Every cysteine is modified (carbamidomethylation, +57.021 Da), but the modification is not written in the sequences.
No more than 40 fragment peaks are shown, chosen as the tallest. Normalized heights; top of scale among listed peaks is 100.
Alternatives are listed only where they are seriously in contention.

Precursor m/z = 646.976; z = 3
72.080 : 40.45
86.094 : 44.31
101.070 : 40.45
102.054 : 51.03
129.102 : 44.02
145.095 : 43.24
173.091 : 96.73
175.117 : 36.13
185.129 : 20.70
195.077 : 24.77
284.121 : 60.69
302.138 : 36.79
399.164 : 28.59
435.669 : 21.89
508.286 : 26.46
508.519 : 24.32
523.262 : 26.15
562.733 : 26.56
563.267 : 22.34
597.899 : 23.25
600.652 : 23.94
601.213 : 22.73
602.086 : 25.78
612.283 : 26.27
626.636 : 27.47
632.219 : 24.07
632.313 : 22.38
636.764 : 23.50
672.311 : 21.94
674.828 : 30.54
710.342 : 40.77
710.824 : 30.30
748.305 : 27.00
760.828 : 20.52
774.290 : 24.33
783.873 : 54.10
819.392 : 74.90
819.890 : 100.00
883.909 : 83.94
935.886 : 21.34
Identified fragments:
y1 +R: 175.12
y4 +FVS: 508.29
y12^2: 674.83
y13^2 +A: 710.34
y14^2 +F: 783.87
y15^2 +A: 819.39
y16^2 +E: 883.91
b2 +AT: 173.09
b3 +E: 302.14
b3-H2O: 284.12
a2: 145.10
internal-IA: 185.13
imm V: 72.08
imm L/I: 86.09
imm E: 102.05
y15^2 isotope: 819.89
Call: ATEAFATIAESESTFVSR and a sodium ion in place of a proton (+21.982 Da), position not fixed by the fragments, probability 40%

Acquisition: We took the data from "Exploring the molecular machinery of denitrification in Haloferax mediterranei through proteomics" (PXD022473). The sample was prepared from Haloferax mediterranei ATCC 33500. Digestion was done with trypsin. Dissociation method: CID.